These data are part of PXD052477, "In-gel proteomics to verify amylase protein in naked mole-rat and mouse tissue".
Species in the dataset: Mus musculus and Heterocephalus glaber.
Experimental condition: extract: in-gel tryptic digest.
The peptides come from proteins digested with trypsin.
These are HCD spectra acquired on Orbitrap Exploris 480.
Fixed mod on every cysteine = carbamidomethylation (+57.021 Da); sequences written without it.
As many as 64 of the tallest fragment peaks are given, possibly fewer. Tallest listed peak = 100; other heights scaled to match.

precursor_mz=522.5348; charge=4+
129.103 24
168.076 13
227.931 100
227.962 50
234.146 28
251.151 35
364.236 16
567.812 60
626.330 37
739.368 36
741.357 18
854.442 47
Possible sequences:
1) IHLFDIDVPGKITFQESK (highly likely)
Molecular formula: C97H151N23O28; Mass error: +0.1 ppm; Intensity explained: 61%; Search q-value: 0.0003; Measured neutral mass: 2086.110 Da; Residues the ladder does not order: I1-H2, F4-D5, I6-D7, P9-I12, T13-E16, S17-K18
Fragment annotation:
y1-H2O: 129.103
y2: 234.146
b2: 251.151
b3: 364.236
y10 2+: 567.812
b5: 626.330
y6: 739.368
b7: 854.442